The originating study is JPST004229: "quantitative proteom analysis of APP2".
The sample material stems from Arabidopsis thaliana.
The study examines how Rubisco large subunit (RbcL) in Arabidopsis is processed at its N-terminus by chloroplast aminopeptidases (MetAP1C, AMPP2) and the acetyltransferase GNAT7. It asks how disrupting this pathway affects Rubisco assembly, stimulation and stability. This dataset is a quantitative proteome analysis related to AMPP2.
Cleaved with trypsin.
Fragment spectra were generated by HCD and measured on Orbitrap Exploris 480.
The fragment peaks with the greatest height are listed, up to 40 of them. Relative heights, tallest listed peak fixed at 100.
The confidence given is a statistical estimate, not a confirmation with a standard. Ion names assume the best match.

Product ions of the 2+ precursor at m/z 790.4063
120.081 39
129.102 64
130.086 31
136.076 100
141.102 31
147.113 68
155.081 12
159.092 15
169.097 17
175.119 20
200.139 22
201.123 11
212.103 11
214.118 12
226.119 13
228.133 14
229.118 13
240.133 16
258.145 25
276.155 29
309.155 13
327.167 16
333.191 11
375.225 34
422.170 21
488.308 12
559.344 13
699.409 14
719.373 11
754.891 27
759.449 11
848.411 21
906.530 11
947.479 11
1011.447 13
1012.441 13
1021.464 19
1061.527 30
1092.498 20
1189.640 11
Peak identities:
y1: 147.11
y2: 276.16
y3: 375.23
y4: 488.31
y5: 559.34
y8: 906.53
y14++: 754.89
b2: 169.10
b3: 226.12
b4: 327.17
b10: 1021.46
b11: 1092.50
y1-H2O: 129.10
y1-NH3: 130.09
y2-H2O: 258.15
y11-CH4SO: 1189.64
b4-H2O: 309.16
a2: 141.10
internal PG: 155.08
internal SL: 201.12
internal VE: 229.12
Imm-F: 120.08
Proposed peptides:
1) APGTAM(ox)EFSLAIVEK (0.99)
Modifications: oxidation on M6
Molecular formula: C70H114N16O23S
Calculated monoisotopic mass: 1578.7963 Da
Precursor error: +1.1 ppm
Share of listed intensity explained: 59%
Residues the ladder does not order: A5-E7, F8-L10